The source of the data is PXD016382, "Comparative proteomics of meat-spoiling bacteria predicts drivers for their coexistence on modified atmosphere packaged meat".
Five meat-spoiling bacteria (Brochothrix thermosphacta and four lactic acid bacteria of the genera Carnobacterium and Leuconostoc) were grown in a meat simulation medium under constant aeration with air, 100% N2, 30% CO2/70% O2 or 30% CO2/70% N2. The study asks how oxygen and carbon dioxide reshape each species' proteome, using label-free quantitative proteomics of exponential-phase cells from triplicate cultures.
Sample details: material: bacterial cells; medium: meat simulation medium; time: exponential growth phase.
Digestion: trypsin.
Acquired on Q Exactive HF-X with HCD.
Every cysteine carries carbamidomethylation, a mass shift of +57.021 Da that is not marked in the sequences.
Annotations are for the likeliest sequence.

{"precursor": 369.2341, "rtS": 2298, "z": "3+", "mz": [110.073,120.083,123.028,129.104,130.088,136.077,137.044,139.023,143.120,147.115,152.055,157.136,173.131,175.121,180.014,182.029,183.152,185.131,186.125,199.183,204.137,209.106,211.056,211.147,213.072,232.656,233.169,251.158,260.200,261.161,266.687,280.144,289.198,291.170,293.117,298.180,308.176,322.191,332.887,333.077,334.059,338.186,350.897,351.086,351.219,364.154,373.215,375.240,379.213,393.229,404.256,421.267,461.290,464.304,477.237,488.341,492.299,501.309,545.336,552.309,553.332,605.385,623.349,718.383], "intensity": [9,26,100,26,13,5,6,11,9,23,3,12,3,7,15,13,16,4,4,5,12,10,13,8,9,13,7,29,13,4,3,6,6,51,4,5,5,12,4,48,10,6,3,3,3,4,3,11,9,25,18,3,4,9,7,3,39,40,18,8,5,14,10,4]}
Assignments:
147.115	y1+
204.137	y2+
291.170	y3+
404.256	y4+
501.309	y5+
251.158	y5++
461.290	y9++
185.131	b2+
322.191	b3+
393.229	b4+
492.299	b5+
605.385	b6+
129.104	y1-H2O+
130.088	y1-NH3+
186.125	y2-H2O+
157.136	a2+
464.304	a5+
280.144	int(AHA)
298.180	int(PIS)
308.176	int(HAV)
379.213	int(AHAV)
110.073	imm H
Candidate: IAHAVLPISGK
Confidence in the match: 0.99
Modifications: none | Molecular formula: C51H88N14O13 | Mass error: +13.5 ppm | Precursor neutral mass: 1104.680 Da | Order not shown by the fragments: I1-A2